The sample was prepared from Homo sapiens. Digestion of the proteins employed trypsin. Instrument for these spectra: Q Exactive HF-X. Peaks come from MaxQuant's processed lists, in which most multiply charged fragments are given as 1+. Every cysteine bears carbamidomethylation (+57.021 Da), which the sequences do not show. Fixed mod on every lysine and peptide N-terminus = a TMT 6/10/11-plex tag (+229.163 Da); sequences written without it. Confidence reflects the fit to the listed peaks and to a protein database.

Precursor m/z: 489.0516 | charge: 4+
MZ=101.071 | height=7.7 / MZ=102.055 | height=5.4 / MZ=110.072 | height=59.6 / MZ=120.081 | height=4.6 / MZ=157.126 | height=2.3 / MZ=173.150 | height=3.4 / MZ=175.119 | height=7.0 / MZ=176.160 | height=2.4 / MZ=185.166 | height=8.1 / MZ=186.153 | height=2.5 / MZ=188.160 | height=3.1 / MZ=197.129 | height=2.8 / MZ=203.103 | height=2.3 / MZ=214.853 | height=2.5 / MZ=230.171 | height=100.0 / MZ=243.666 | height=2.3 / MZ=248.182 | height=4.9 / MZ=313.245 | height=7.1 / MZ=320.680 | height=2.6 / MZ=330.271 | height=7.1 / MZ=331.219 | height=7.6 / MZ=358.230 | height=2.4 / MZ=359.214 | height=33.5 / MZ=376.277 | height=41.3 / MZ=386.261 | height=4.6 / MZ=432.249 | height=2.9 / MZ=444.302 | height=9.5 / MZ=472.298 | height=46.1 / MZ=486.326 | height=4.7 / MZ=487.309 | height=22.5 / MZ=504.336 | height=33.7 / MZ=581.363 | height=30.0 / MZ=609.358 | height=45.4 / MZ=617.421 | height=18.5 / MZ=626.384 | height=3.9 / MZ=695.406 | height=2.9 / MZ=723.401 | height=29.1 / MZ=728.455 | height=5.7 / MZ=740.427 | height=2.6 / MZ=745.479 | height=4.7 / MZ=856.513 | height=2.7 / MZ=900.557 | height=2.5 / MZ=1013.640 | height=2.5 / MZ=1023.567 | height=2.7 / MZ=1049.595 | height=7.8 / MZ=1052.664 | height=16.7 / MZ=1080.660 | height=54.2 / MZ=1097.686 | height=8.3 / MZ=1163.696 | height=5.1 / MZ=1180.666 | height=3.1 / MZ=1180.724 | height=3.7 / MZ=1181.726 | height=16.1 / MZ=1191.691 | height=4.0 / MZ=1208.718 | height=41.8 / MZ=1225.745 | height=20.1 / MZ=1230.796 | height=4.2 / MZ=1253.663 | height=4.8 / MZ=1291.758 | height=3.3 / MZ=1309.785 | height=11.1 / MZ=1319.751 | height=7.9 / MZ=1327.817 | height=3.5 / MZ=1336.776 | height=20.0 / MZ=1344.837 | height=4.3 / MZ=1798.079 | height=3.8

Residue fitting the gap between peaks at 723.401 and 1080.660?
The difference is 357.259, which corresponds to lysine (K) with a TMT 6/10/11-plex tag, residue mass 357.258.

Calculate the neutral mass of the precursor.
In daltons, 1952.177, from (m/z − 1.00728) × 4.

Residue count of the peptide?
It has 10 residues.

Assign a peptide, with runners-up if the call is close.
EIHNKQQLQK
Posterior probability: 0.99

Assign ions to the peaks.
376.28 is y1, 504.34 is y2, 617.42 is y3, 745.48 is y4, 1230.80 is y6, 1344.84 is y7, 359.21 is b1, 472.30 is b2, 609.36 is b3, 723.40 is b4, 1080.66 is b5, 1208.72 is b6, 1336.78 is b7, 486.33 is y2-H2O, 487.31 is y2-NH3, 728.46 is y4-NH3, 856.51 is y5-NH3, 1327.82 is y7-NH3, 1191.69 is b6-NH3, 1319.75 is b7-NH3, 331.22 is a1, 444.30 is a2, 581.36 is a3, 695.41 is a4, 1052.66 is a5, 1180.72 is a6, 101.07 is Imm-Q, 102.06 is Imm-E, 110.07 is Imm-H, 230.17 is intact tag

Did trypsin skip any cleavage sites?
Cleavage did not occur after K5; the total is 1.

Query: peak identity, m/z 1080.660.
You are looking at b5 at m/z 1080.660, which corresponds to the first 5 residues (EIHNK), charge 1+.

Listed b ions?
b1, b2, b3, b4, b5, b6 and b7.

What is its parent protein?
Intersectin-1 (ITSN1, Q15811), residues 612 to 621.